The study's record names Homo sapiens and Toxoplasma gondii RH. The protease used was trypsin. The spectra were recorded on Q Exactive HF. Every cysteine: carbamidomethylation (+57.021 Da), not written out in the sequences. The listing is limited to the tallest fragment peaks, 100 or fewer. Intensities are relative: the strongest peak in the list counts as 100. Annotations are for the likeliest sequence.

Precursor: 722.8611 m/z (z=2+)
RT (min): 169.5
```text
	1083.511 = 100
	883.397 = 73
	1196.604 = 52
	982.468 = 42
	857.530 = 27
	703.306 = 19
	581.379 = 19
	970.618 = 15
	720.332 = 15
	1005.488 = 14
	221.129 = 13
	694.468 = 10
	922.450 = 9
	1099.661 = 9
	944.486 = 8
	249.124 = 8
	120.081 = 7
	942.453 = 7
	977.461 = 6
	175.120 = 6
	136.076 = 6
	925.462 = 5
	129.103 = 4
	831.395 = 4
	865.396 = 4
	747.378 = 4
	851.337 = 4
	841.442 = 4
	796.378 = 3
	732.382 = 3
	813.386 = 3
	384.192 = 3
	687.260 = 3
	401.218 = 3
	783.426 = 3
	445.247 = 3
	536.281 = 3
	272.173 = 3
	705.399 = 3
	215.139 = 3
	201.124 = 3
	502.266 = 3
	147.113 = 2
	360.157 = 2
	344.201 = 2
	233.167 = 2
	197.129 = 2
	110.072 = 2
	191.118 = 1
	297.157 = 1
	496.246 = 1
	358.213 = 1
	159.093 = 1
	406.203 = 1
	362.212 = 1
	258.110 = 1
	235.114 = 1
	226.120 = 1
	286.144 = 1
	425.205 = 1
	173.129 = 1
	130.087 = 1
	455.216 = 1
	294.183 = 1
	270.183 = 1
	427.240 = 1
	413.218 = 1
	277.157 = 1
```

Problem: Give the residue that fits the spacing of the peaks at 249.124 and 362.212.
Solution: Gap: 113.088 | Match: leucine or isoleucine (L/I) | Residue mass: 113.084

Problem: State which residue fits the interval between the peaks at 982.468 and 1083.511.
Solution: Spacing 101.043 -> threonine (T), residue mass 101.048.

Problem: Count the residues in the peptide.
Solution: It has 11 residues.

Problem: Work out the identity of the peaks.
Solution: 175.120 [y(1) +R], 401.218 [y(3) +PE], 502.266 [y(4) +T], 720.332 [y(5) +W(diox)], 883.397 [y(6) +Y], 982.468 [y(7) +V], 1083.511 [y(8) +T], 1196.604 [y(9) +L], 249.124 [b(2) +TF], 362.212 [b(3) +L], 384.192 [y(3)-NH3], 703.306 [y(5)-NH3], 865.396 [y(6)-H2O], 344.201 [b(3)-H2O], 445.247 [b(4)-H2O], 925.462 [b(7)-H2O], 221.129 [a(2)], 173.129 [int(TV-CO)], 197.129 [int(LT-H2O)], 201.124 [int(TV)], 215.139 [int(LT)], 120.081 [imm F], 136.076 [imm Y], 159.093 [imm W]

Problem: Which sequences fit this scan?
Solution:
1) TFLTVYW(diox)TPER	high, 90%

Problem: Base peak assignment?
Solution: Peak m/z 1083.511 -> y(8): the last 8 residues (TVYWTPER), charge 1+.

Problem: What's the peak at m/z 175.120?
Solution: The ion y(1) gives the peak at m/z 175.120; it corresponds to the last residue (R), charge 1+.

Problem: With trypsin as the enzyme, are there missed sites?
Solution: None were missed.